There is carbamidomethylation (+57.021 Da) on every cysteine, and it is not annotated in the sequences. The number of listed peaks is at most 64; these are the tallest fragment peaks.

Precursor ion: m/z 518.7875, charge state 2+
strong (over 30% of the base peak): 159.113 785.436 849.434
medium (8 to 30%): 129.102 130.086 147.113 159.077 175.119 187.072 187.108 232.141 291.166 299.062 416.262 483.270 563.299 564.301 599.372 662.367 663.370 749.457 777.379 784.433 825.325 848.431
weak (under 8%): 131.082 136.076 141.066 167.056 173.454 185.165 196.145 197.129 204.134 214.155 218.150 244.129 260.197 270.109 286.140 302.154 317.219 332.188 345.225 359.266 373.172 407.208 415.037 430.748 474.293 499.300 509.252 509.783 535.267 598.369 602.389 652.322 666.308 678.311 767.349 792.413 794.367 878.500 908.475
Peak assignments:
- 147.113: y1
- 260.197: y2
- 359.266: y3
- 474.293: y4
- 602.389: y5
- 749.457: y6
- 878.500: y7
- 483.270: y8^2
- 159.077: b2
- 678.311: b6
- 777.379: b7
- 129.102: y1-H2O
- 130.086: y1-NH3
- 430.748: y7-H2O^2
- 141.066: b2-H2O
- 270.109: b3-H2O
- 131.082: a2
- 509.783: p-H2O^2
Ranking:
1. ASEFKDVIK [99%]
Mods: none
Calculated mass: 1035.5601 Da
Precursor mass error: +0.4 ppm
Matched intensity: 22%
Cleavages seen: 8 of 8
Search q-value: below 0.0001
Residues the ladder does not order: none

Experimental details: The study covers Sulfurospirillum multivorans and Sulfurospirillum cavolei NBRC 109482. Sample conditions: material: cells; extract: crude extract, short SDS gel cleanup. Enzyme: trypsin. Measured on Orbitrap Fusion (HCD).